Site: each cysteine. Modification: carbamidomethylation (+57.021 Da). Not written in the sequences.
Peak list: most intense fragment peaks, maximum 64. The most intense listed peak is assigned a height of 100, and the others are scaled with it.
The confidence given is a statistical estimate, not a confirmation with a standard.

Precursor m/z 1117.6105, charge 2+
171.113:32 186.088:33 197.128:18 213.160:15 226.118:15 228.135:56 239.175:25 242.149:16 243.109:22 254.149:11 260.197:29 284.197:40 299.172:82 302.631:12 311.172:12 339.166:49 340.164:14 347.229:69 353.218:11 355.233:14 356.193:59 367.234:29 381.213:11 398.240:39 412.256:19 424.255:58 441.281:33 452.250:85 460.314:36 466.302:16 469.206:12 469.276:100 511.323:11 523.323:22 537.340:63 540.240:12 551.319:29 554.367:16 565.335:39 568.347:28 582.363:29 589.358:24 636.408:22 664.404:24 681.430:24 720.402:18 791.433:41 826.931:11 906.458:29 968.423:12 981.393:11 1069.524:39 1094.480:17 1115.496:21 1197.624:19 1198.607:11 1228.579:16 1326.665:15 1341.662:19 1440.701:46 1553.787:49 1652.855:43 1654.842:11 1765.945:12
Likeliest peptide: GLLNAIVINEKYDAMEISLK
ID confidence: very high
Precursor mass error: +1.6 ppm; Bonds covered: 17 of 19; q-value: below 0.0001; Protein: Ornithine aminotransferase (EmuJ_001032200, U6I0U1); Location: 347-366; Taxon: Echinococcus multilocularis; Measured neutral mass: 2233.206 Da; Order not shown by the fragments: G1-L2, L19-K20
Ions assigned: 469.276 = b5; 452.250 = b5-NH3; 299.172 = int. LNA; 347.229 = y3; 228.135 = int. LN; 1553.787 = y13; 1440.701 = y12; 1652.855 = y14; 791.433 = y7; 284.197 = b3; 398.240 = b4; 1069.524 = y9; 565.335 = b6-NH3; 460.314 = y4; 186.088 = int. NA; 441.281 = a5; 171.113 = b2; 582.363 = b6; 260.197 = y2; 906.458 = y8; 589.358 = y5; 681.430 = b7; 664.404 = b7-NH3; 1197.624 = y10; 412.256 = int. LLNA; 720.402 = y6; 554.367 = a6; 1326.665 = y11; 213.160 = int. IV; 1765.945 = y15; 826.931 = y14(2+); 381.213 = b4-NH3

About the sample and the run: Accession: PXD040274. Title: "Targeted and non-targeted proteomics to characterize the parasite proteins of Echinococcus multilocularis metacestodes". The sample was sourced from Echinococcus multilocularis. Conditions of this sample: material: metacestode vesicle tissue; method: nanoLC C18, Q Exactive, data-dependent label-free. The peptides result from digestion with trypsin. Acquired with HCD fragmentation.